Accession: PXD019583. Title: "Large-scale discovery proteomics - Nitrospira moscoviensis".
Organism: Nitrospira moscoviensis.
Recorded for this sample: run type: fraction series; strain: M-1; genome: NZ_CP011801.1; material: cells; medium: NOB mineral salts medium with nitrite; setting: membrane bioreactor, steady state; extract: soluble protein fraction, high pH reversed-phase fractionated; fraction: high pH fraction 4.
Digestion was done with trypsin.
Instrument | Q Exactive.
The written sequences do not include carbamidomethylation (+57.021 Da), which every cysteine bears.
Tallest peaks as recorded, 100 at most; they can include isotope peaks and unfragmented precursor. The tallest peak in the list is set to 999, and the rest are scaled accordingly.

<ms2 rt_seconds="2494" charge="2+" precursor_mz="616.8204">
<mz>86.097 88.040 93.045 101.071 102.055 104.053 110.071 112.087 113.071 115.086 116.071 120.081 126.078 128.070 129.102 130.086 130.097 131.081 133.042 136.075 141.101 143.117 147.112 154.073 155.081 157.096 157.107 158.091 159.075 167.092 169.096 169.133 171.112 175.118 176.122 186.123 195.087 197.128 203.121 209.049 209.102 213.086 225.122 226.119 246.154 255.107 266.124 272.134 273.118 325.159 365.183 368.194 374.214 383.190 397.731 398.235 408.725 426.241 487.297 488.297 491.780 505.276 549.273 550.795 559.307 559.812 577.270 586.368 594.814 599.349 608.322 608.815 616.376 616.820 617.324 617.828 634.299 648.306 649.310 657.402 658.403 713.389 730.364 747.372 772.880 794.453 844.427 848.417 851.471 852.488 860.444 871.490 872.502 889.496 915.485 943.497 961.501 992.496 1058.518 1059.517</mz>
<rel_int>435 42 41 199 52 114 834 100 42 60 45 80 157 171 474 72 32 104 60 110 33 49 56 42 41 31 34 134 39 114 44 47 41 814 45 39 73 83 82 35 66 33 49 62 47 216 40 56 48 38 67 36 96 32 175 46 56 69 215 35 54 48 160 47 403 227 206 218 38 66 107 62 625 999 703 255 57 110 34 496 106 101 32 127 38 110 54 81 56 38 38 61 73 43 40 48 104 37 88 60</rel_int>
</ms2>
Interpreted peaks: y1+ 175.12; y5+ 634.30; y6+ 747.37; y7+ 848.42; y8+ 961.50; y9++ 559.31; b2+ 272.13; b5+ 599.35; b6+ 713.39; b7+ 844.43; b8+ 943.50; b9+ 1058.52; y1-H2O+ 157.11; y1-NH3+ 158.09; y2-NH3+ 273.12; y6-NH3+ 730.36; y6-H2O++ 365.18; y9-NH3++ 550.80; b2-NH3+ 255.11; b3-NH3+ 368.19; a1+ 88.04; precursor++ 616.82; immonium L/I 86.10; immonium M 104.05; immonium R-NH3 112.09; y1+ isotope 176.12; y9++ isotope 559.81; precursor++ isotope 617.32; precursor++ 2nd isotope 617.83; b9+ isotope 1059.52
Interpretation: DRLTINMVDR - firm
PTMs: none
Monoisotopic mass: 1231.6343 Da
Explained intensity: 44%
Cleavages seen: 9 of 9
Measured neutral mass: 1231.626 Da
Stretches of unproven order: none